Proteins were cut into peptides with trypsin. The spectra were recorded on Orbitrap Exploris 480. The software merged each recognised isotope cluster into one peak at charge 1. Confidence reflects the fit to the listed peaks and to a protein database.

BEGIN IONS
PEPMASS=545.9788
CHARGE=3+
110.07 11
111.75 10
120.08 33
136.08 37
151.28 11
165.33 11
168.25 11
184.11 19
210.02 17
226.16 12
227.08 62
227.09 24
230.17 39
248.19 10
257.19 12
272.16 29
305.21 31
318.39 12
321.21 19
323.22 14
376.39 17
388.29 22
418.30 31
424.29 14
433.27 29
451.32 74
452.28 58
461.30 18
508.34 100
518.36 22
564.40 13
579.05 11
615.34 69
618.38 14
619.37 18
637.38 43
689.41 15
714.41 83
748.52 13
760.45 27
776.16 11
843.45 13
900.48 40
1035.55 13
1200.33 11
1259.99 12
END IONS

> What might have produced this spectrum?
1) [TMTpro]-FYVEGVEGK[TMTpro] (confident, 99%)

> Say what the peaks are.
immonium F at 120.08; immonium Y at 136.08; y1^2+ at 226.16; whole tag at 305.21; a1 at 424.29; y1 at 451.32; b1 at 452.28; y2 at 508.34; b2 at 615.34; y3-18 at 619.37; y3 at 637.38; b3 at 714.41; b4 at 843.45; b5 at 900.48